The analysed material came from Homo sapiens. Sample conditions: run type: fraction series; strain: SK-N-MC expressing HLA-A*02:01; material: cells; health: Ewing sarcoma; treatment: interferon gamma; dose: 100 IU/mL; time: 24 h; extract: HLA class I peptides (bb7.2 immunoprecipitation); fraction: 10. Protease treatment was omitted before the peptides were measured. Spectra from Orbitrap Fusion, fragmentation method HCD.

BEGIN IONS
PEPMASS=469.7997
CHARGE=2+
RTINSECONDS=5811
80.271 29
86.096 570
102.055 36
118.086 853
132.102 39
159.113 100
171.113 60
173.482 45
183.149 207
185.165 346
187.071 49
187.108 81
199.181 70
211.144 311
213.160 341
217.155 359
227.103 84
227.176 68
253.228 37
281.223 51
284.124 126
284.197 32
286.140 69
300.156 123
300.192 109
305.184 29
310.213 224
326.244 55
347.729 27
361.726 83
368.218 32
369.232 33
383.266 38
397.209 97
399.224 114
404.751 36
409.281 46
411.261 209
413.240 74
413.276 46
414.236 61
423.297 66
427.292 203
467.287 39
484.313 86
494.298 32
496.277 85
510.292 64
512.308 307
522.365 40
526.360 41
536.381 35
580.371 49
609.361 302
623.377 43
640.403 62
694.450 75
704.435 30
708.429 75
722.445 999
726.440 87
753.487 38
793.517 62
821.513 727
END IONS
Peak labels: 118.09 -> y1 | 217.16 -> y2 | 427.29 -> y4 | 726.44 -> y7 | 213.16 -> b2 | 326.24 -> b3 | 383.27 -> b4 | 512.31 -> b5 | 609.36 -> b6 | 722.45 -> b7 | 821.51 -> b8 | 409.28 -> y4-H2O | 708.43 -> y7-H2O | 494.30 -> b5-H2O | 704.44 -> b7-H2O | 185.17 -> a2 | 484.31 -> a5 | 694.45 -> a7 | 793.52 -> a8 | 171.11 -> internal-LG | 183.15 -> internal-PL-CO | 187.07 -> internal-GE | 199.18 -> internal-LL-CO | 211.14 -> internal-PL | 227.10 -> internal-EP | 227.18 -> internal-LL | 284.12 -> internal-GEP | 284.20 -> internal-LLG | 300.16 -> internal-LGE | 310.21 -> internal-PLV | 397.21 -> internal-LGEP | 413.24 -> internal-LLGE | 86.10 -> imm L/I | 102.06 -> imm E
Best hit: VLLGEPLVV (firm)
Modified residues: none
Elemental formula: C45H79N9O12
Calculated monoisotopic mass: 937.5848 Da
Error: +0.0 ppm
Matched intensity: 80%
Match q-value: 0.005
Source protein: Protein DENND6A (DENND6A, Q8IWF6)
Species: Homo sapiens
Order taken from the database: V1-L2